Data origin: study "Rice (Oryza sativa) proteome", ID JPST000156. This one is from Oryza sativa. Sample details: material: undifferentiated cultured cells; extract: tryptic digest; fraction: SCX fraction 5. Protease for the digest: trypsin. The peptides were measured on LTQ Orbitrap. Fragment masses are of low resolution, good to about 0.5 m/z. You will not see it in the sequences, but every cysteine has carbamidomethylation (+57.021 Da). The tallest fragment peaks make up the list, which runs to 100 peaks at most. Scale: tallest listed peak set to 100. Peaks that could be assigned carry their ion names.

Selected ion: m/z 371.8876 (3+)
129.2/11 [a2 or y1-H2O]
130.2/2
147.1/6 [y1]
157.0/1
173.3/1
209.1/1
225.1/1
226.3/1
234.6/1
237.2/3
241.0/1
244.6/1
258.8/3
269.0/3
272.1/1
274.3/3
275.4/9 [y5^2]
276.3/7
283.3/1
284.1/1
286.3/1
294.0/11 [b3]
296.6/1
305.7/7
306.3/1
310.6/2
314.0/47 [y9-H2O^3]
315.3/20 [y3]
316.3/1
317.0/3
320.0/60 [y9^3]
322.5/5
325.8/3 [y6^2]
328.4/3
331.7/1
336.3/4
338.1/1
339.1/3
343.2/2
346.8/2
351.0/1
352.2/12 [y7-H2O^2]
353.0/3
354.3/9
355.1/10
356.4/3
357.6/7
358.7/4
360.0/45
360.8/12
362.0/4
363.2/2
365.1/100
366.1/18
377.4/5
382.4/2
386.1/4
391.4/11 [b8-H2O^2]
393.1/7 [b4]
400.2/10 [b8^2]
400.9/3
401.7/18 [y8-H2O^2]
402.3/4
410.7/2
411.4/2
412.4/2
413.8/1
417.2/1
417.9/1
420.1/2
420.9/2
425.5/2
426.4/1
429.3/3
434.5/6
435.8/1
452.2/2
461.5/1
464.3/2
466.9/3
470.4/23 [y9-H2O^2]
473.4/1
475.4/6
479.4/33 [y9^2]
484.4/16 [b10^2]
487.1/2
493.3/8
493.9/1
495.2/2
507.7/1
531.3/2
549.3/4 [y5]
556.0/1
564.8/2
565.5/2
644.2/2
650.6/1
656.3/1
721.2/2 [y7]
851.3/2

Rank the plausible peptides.
GVHVATPHPAK, 0.99

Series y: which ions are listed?
y1, y3, y5, y6, y7 and y9.

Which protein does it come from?
Os05g0597100 protein (Os05g0597100, Q0DFD6), residues 238 to 248; it is shared, with other genes numbering 2.

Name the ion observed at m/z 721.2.
At m/z 721.2: y7, corresponding to the last 7 residues (ATPHPAK), charge 1+.